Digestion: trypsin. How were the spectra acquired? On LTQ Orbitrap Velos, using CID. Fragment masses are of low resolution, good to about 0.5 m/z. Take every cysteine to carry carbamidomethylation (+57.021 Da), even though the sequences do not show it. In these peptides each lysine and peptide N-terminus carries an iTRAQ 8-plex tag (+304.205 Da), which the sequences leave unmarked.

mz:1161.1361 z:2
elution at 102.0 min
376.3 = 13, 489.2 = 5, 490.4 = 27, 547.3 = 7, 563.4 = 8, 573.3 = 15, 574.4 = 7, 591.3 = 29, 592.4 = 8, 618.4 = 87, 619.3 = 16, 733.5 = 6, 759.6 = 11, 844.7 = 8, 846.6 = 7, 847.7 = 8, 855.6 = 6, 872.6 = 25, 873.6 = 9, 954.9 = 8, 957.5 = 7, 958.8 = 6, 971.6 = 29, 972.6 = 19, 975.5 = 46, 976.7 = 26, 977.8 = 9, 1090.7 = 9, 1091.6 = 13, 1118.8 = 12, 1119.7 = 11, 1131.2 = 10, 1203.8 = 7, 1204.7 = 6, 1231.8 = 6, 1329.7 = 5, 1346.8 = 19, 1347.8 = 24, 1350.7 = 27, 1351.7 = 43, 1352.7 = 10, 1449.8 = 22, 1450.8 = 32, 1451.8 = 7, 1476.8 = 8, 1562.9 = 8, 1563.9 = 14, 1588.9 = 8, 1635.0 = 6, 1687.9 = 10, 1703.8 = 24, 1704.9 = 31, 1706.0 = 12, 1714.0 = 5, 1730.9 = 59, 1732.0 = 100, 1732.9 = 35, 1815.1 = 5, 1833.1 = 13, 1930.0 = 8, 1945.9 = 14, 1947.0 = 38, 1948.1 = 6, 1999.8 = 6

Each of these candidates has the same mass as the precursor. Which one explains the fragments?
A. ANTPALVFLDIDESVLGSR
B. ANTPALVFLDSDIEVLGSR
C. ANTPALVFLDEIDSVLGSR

C, namely ANTPALVFLDEIDSVLGSR.

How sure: near certain
Identified fragments:
mz,ion
618.4,y6
733.5,y7
846.6,y8
975.5,y9
1350.7,y12
1449.8,y13
1562.9,y14
1730.9,y16
1945.9,y18
376.3,b1
490.4,b2
591.3,b3
759.6,b5
872.6,b6
971.6,b7
1118.8,b8
1231.8,b9
1346.8,b10
1588.9,b12
1703.8,b13
957.5,y9-H2O
1714.0,y16-NH3
1815.1,y17-NH3
573.3,b3-H2O
855.6,b6-NH3
1329.7,b10-NH3
563.4,a3
1090.7,a8
592.4,b3 M+1
619.3,y6 M+1
873.6,b6 M+1
972.6,b7 M+1
976.7,y9 M+1
1704.9,b13 M+1